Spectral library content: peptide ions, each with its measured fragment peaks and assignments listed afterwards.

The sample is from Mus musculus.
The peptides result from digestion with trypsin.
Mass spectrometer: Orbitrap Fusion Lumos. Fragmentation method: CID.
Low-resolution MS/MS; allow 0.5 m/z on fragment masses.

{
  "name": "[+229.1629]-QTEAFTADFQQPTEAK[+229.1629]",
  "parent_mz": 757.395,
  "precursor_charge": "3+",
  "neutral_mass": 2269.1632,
  "mz_array": [257.03, 376.24, 377.26, 378.72, 387.87, 392.26, 442.98, 447.27, 448.28, 451.90, 454.38, 463.27, 480.83, 489.60, 506.90, 519.19, 520.30, 547.46, 558.39, 573.20, 576.27, 584.48, 588.32, 589.46, 601.40, 616.38, 619.27, 620.99, 626.38, 633.40, 644.43, 657.32, 658.38, 659.35, 675.69, 676.49, 677.42, 684.81, 685.64, 686.48, 687.29, 691.40, 708.47, 721.63, 725.26, 725.91, 729.50, 730.73, 734.54, 739.52, 740.50, 741.87, 745.39, 746.43, 748.97, 765.05, 774.41, 775.45, 776.50, 780.03, 788.73, 803.80, 806.41, 807.41, 821.77, 826.65, 836.71, 838.57, 839.32, 841.44, 844.70, 879.31, 882.43, 902.50, 903.61, 904.50, 907.46, 908.42, 912.63, 913.37, 923.16, 939.19, 948.14, 978.43, 979.40, 1004.99, 1030.54, 1093.49, 1094.48, 1095.48, 1182.78, 1183.39, 1205.15, 1240.58, 1241.62, 1368.66, 1369.62, 1496.72, 1497.66, 1498.66],
  "intensity_array": [44, 206, 43, 53, 300, 44, 92, 254, 70, 103, 86, 46, 53, 43, 51, 42, 154, 113, 59, 63, 89, 75, 53, 60, 47, 54, 43, 298, 67, 161, 532, 85, 82, 96, 45, 47, 54, 43, 62, 43, 46, 75, 89, 43, 80, 105, 121, 82, 45, 79, 176, 86, 91, 104, 231, 52, 999, 454, 65, 74, 70, 43, 213, 97, 50, 69, 55, 45, 44, 64, 67, 42, 87, 164, 183, 54, 110, 49, 46, 56, 103, 56, 152, 195, 71, 68, 42, 200, 160, 48, 42, 57, 53, 135, 148, 84, 87, 170, 220, 70],
  "ion": ["", "y1", "y1+i", "", "y5^2", "", "", "y2", "y2+i", "y6^2", "b6^2", "", "", "", "", "", "", "b8^2", "y3-H2O", "", "y3", "", "b3", "y8^2", "", "", "", "b9^2", "", "", "", "", "", "b4", "", "", "y4", "b10^2", "", "", "", "", "", "", "", "", "", "", "", "", "", "", "", "", "b11^2", "", "y5", "y5+i", "", "", "", "", "b5 or y12^2", "", "", "", "", "", "", "", "", "", "", "y6", "b14-H2O^2", "", "b6", "b6+i", "", "", "", "", "b15^2 or y15-H2O^2", "b7", "b7+i", "", "y7", "b8", "b8+i", "", "", "", "", "b9", "", "b10", "b10+i", "b11", "", ""]
}
How sure: 0.99